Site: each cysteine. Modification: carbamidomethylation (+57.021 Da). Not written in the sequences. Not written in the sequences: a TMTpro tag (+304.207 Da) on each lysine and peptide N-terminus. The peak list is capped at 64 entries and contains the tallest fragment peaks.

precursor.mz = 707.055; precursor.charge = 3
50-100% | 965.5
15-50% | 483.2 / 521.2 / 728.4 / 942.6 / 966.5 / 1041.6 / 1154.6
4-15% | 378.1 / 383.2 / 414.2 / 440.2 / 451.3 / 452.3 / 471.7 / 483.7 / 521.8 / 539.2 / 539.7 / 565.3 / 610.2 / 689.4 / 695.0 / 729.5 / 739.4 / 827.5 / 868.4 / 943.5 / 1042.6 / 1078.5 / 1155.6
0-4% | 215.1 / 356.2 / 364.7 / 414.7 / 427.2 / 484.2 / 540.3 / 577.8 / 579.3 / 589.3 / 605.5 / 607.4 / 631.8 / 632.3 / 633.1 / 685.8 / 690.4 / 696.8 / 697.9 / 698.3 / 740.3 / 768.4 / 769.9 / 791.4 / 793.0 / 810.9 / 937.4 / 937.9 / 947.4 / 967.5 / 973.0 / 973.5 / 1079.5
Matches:
1. FIYVDVLPEEAVGHAR: almost certain
Mods: only the fixed ones | Calculated mass: 2118.1434 Da | Intensity explained: 78% | Bonds covered: 13 of 15 | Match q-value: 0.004 | Protein: SAM and SH3 domain-containing protein 3 (SASH3, O75995) | Species: Homo sapiens | Observed mass: 2118.143 Da
Annotation:
383.2	y3
440.2	y4
539.2	y5
610.2	y6
739.4	y7
868.4	y8
965.5	y9
483.2	y9^2
1078.5	y10
539.7	y10^2
589.3	y11^2
565.3	b2
728.4	b3
827.5	b4
414.2	b4^2
942.6	b5
471.7	b5^2
1041.6	b6
1154.6	b7
973.0	b15^2
521.2	y5-18
947.4	y9-18
729.5	b3 13C
740.3	y7 13C
943.5	b5 13C
966.5	y9 13C
1042.6	b6 13C
1079.5	y10 13C
1155.6	b7 13C

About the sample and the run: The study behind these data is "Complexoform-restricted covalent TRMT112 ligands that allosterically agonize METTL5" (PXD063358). Source species: Homo sapiens. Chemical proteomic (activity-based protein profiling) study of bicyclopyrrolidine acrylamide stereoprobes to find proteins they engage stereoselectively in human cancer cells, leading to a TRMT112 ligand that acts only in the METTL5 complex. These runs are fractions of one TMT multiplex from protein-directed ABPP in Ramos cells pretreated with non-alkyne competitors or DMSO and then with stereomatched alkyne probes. The sample: strain: Ramos; material: cells; extract: streptavidin enrichment of probe-labelled proteins (protein-directed ABPP); method: TMT multiplex, MS3, Orbitrap; multiplexed conditions: DMSO or competitors FWG-1A, FWG-1B, FWG-2A, FWG-2B (50 µM, 3 h) followed by alkyne probes FWG-3A, FWG-3B, FWG-4A, FWG-4B (10 µM, 1 h); fraction: 07. The peptides come from proteins digested with trypsin. Fragment ions were generated by CID. Expect fragment mass errors of up to 0.5 m/z.